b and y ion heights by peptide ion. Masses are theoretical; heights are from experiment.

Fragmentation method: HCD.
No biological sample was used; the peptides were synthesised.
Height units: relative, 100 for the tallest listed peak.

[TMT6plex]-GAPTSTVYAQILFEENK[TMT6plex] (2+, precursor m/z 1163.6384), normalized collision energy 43
287.192	82	b1+
358.229	100	b2+
376.276	49	y1+
490.319	36	y2+
556.329	20	b4+
619.361	17	y3+
643.361	34	b5+
744.409	49	b6+
843.477	41	b7+
895.472	23	y5+
1006.541	27	b8+
1008.556	24	y6+
1205.636	25	b10+

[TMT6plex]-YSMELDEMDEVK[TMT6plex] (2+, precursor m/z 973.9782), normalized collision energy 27
376.276	100	y1+
393.234	50	b1+
475.344	50	y2+
604.387	100	y3+
740.349	50	b4+
968.460	100	b6+
979.497	100	y6+

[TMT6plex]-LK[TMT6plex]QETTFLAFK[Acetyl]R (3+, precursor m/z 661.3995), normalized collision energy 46
175.119	100	y1+
343.254	38	b1+
345.224	16	y2+
350.760	18	b2++
414.789	14	b3++
479.310	42	b4++
492.293	12	y3+
529.834	43	b5++
563.330	28	y4+
580.358	71	b6++
653.892	33	b7++
676.414	17	y5+
700.512	7	b2+
710.434	7	b8++
820.472	4	y11++
823.482	17	y6+
828.571	4	b3+
924.530	12	y7+
957.613	5	b4+
1025.578	13	y8+
1058.661	3	b5+
1154.620	8	y9+
1282.679	8	y10+

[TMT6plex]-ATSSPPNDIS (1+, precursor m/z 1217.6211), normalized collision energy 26
301.207	5	b1+
402.255	9	b2+
489.287	15	b3+
545.257	3	y5+
576.319	67	b4+
642.309	100	y6+
673.372	3	b5+
729.341	8	y7+
816.373	1	y8+
884.468	10	b7+
917.421	5	y9+
999.494	96	b8+
1112.578	63	b9+

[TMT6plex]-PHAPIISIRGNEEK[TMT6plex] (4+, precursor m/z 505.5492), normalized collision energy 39
232.645	53	b2++
253.163	1	y2++
268.163	20	b3++
316.690	12	b4++
327.223	3	b1+
373.232	3	b5++
376.276	26	y1+
464.282	68	b2+
481.267	7	y6++
495.626	2	y11+++
505.318	58	y2+
535.319	50	b3+
537.809	8	y7++
581.325	52	y8++
632.372	2	b4+
634.361	3	y3+
637.867	100	y9++
694.409	38	y10++
742.935	43	y11++
745.456	2	b5+
748.404	2	y4+
778.454	2	y12++
805.425	10	y5+

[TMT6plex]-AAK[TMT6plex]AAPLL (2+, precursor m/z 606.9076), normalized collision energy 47
132.102	2	y1+
245.186	18	y2+
301.207	64	b1+
342.239	10	y3+
372.244	47	b2+
400.773	100	b4++
413.276	2	y4+
436.292	70	b5++
484.818	4	b6++
541.360	2	b7++
729.502	18	b3+
800.539	10	b4+
841.571	1	y6+
871.577	4	b5+
912.608	1	y7+

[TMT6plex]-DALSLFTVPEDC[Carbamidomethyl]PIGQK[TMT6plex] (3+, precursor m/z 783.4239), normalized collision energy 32
345.197	6	b1+
376.276	49	y1+
386.250	29	y5++
416.234	3	b2+
466.265	9	y6++
504.334	16	y2+
529.318	18	b3+
561.356	77	y3+
616.350	37	b4+
636.826	77	y9++
674.440	12	y4+
686.361	4	y10++
729.434	70	b5+
771.493	83	y5+
876.503	34	b6+
931.523	27	y6+
977.551	44	b7+
1046.550	16	y7+
1076.619	30	b8+
1175.593	6	y8+
1272.646	100	y9+

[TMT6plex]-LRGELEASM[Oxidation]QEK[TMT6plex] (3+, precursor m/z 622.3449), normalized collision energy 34
250.181	9	b2++
278.692	2	b3++
317.192	7	y3++
343.213	40	b4++
343.254	3	b1+
376.276	94	y1+
390.710	14	y4++
399.755	10	b5++
434.226	5	y5++
464.277	100	b6++
469.744	1	y6++
499.355	3	b2+
499.795	54	b7++
505.318	93	y2+
543.311	79	b8++
616.829	23	b9++
633.377	79	y3+
680.858	13	b10++
685.419	6	b4+
745.380	8	b11++
780.412	7	y4+
798.503	4	b5+
867.444	4	y5+
927.546	18	b6+
938.481	3	y6+
998.583	12	b7+
1085.615	8	b8+

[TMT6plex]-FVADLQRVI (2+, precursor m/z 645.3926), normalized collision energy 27
231.170	3	y2+
377.239	18	b1+
387.271	2	y3+
476.307	11	b2+
515.330	3	y4+
530.311	44	b7++
547.344	6	b3+
579.845	40	b8++
628.414	92	y5+
662.371	100	b4+
743.441	5	y6+
814.478	8	y7+

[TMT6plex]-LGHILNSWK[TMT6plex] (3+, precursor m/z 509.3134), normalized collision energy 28
269.171	37	b3++
281.681	2	y2++
325.197	2	y3++
325.713	66	b4++
343.254	2	b1+
376.276	42	y1+
382.255	28	b5++
400.276	5	b2+
438.761	2	y5++
439.276	24	b6++
482.793	14	b7++
495.303	1	y6++
537.335	100	b3+
562.355	36	y2+
575.832	1	b8++
649.387	38	y3+
763.430	51	y4+
876.514	17	y5+

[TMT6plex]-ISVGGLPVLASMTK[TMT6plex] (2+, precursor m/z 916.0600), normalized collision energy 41
343.254	58	b1+
376.276	49	y1+
430.286	71	b2+
477.323	35	y2+
529.355	25	b3+
586.376	30	b4+
608.364	20	y3+
643.398	100	b5+
695.396	36	y4+
756.482	69	b6+
766.433	30	y5+
853.534	7	b7+
879.517	23	y6+
952.603	19	b8+
978.586	4	y7+
1065.687	8	b9+
1075.638	43	y8+
1136.724	5	b10+
1188.722	3	y9+
1223.756	3	b11+
1245.744	3	y10+
1302.765	7	y11+
1401.834	2	y12+
1488.866	3	y13+

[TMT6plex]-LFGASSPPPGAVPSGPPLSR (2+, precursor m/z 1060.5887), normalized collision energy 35
175.119	9	y1+
262.151	2	y2+
343.254	48	b1+
472.288	1	y4+
490.323	21	b2+
519.291	11	y11++
547.344	22	b3+
567.817	2	y12++
569.341	10	y5+
616.343	15	y13++
618.381	32	b4+
626.362	7	y6+
664.870	9	y14++
705.413	38	b5+
713.394	2	y7+
792.445	57	b6+
810.447	42	y8+
889.498	2	b7+
909.515	8	y9+
980.552	4	y10+
1037.574	6	y11+
1134.627	23	y12+
1140.625	2	b10+
1211.662	10	b11+
1231.679	36	y13+
1310.731	16	b12+
1328.732	100	y14+
1415.764	24	y15+
1502.796	24	y16+
1551.837	2	b15+
1573.833	7	y17+
1630.855	20	y18+
1777.923	21	y19+